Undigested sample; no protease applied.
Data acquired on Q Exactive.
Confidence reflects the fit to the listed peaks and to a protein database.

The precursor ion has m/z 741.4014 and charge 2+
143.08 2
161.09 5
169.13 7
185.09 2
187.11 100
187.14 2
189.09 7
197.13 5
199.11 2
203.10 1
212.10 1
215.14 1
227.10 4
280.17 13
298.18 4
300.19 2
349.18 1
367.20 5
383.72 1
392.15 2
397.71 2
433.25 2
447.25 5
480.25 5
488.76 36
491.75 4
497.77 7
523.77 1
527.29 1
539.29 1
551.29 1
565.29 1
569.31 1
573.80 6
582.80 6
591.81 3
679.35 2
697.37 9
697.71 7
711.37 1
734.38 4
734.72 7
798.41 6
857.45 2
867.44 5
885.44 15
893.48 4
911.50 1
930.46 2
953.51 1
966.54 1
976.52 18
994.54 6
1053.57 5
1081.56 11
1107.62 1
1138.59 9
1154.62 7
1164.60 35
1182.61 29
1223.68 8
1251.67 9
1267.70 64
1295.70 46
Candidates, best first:
#1 STPERLNSPVTIPA (99%)
Calculated mass: 1480.7886 Da
Error: -0.2 ppm
From protein: Prostaglandin E2 receptor EP4 subtype (Ptger4, P32240)
Protein's organism: Mus musculus
Observed mass: 1480.788 Da
Residues whose order the peaks leave open: S1-T2, P3-N7, P13-A14
Assigned peaks:
187.11,y2
300.19,y3
189.09,b2
798.41,b7
885.44,b8
491.75,b9++
1081.56,b10
1182.61,b11
591.81,b11++
1295.70,b12
867.44,b8-H2O
1164.60,b11-H2O
582.80,b11-H2O++
161.09,a2
857.45,a8
1053.57,a10
1154.62,a11
1267.70,a12
169.13,internal PV-CO
185.09,internal SP
187.14,internal TI-CO
197.13,internal PV
199.11,internal TP
215.14,internal TI
227.10,internal PE
280.17,internal PVT-H2O
298.18,internal PVT
697.37,internal PERLNS